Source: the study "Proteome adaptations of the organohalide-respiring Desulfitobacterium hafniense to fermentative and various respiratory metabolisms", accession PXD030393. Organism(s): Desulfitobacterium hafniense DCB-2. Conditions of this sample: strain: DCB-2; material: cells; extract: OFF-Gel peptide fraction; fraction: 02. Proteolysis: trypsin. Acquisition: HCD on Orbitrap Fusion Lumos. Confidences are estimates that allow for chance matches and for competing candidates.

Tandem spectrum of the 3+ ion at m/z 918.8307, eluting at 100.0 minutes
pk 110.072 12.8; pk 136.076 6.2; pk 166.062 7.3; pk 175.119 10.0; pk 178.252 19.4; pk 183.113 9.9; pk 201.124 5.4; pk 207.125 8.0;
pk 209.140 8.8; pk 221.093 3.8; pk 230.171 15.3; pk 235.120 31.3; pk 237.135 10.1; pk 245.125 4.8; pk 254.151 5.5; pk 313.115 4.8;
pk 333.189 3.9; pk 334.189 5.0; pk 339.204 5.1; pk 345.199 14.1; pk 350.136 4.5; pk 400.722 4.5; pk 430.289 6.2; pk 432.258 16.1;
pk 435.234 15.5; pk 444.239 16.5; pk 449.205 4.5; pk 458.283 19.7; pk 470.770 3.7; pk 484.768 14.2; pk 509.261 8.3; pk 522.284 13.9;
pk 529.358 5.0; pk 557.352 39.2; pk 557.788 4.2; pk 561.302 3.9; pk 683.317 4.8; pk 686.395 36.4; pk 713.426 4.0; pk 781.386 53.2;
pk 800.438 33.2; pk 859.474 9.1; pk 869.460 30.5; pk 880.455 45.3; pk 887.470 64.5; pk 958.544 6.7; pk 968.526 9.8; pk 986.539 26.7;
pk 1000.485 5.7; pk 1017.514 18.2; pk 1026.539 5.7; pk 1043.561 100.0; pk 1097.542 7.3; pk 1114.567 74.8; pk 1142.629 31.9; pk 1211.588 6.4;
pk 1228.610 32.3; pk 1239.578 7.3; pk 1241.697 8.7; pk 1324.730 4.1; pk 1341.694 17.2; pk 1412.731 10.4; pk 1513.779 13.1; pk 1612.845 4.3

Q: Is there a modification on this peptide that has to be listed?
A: Yes, the peptide carries a TMT 6/10/11-plex tag on the N-terminus.

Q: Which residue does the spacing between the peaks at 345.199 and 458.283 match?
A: The residue matching the gap of 113.084 is leucine or isoleucine (L/I), residue mass 113.084.

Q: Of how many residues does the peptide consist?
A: A total of 24 residues.

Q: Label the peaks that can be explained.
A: 110.072: Imm-H; 136.076: Imm-Y; 175.119: y1; 183.113: int VT-H2O; 201.124: int VT; 207.125: int PH-CO; 209.140: int HV-CO; 221.093: int GY; 230.171: tag ion; 235.120: int PH; 237.135: int HV; 245.125: y2-NH3; 333.189: y3; 334.189: int PHV; 345.199: b1; 350.136: int GYE; 430.289: a2; 432.258: y4; 449.205: int VGYE; 458.283: b2; 509.261: y9²⁺; 529.358: a3; 557.352: b3; 557.788: y10²⁺; 561.302: y5; 683.317: int PHVGYE; 686.395: b4; 781.386: y7; 800.438: b5; 859.474: a6; 869.460: b6-H2O; 880.455: y8; 887.470: b6; 958.544: a7; 968.526: b7-H2O; 986.539: b7; 1000.485: y9-NH3; 1017.514: y9; 1026.539: b8-NH3; 1043.561: b8; 1097.542: y10-NH3; 1114.567: y10; 1142.629: b9; 1211.588: y11-NH3; 1228.610: y11; 1241.697: b10; 1324.730: b11-H2O; 1341.694: y12; 1412.731: y13; 1513.779: y14; 1612.845: y15

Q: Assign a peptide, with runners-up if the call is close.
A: (tmt)-DLVENSVGVVTAINPHVGYEVASR
Confidence: 99%

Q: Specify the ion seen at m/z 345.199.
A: Ion: b1. m/z: 345.199. Corresponds to the first residue (D), charge 1+.